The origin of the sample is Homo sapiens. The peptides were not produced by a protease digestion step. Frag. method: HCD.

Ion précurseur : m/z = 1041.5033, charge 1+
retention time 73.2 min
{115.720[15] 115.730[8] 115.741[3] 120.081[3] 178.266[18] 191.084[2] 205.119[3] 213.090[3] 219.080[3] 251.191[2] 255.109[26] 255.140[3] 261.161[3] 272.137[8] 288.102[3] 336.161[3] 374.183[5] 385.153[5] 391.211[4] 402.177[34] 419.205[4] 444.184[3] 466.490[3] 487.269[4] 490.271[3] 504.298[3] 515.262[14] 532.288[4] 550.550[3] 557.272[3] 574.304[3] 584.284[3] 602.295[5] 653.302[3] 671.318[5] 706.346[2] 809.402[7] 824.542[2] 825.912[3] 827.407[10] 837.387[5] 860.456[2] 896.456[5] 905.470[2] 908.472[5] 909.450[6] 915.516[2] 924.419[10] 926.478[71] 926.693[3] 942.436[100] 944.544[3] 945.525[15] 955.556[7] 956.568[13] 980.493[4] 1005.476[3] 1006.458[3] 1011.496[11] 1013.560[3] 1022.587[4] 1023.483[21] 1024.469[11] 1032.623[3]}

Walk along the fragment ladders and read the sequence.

The 1+ precursor ion, m/z 1041.5033, has neutral mass 1040.496 Da.

y series (read from the C-terminus; start 19.018, water plus a proton):
y2 205.119: +186.101 = a gap that may be S + V (this step gives no order)
y3 336.161: +131.042 = M
y? 926.478: +590.317 = an unread stretch
Subtract the last y ion from the whole peptide (MH+): 115.03 = D

b series, read from the N-terminus, starting from a proton (1.007):
b2 272.137: +271.130 = a gap that may be D + R (this step gives no order)
b3 419.205: +147.068 = F
b4 532.288: +113.083 = L/I
b6 706.346: +174.058 = a gap that may be A + C, or S + S (this step gives no order)
b7 837.387: +131.041 = M
b8 924.419: +87.032 = S
Delta mass, final b ion to full peptide (MH+ minus water): 99.07 = V

From b 272.137, y 926.478 and the neutral mass: 156.10 = R

Reading, N- to C-terminus: DRFL[174.058 Da]MSV (unresolved stretches are given as masses). Any L could be I.

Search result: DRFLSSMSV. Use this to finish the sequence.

174.058: SS, 174.064 by calculation
Calculated mass 1040.496 Da; observed 1040.496 Da.

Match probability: 99%
Annotated peaks:
m/z 120.081: immonium F
m/z 205.119: y2+
m/z 272.137: b2+
m/z 336.161: y3+
m/z 391.211: a3+
m/z 419.205: b3+
m/z 515.262: b4-NH3+
m/z 532.288: b4+
m/z 602.295: b5-NH3+
m/z 706.346: b6+
m/z 809.402: a7+
m/z 837.387: b7+
m/z 908.472: y8-H2O+
m/z 909.450: y8-NH3+
m/z 924.419: b8+
m/z 926.478: y8+
m/z 1023.483: parent-H2O+
m/z 1024.469: parent-NH3+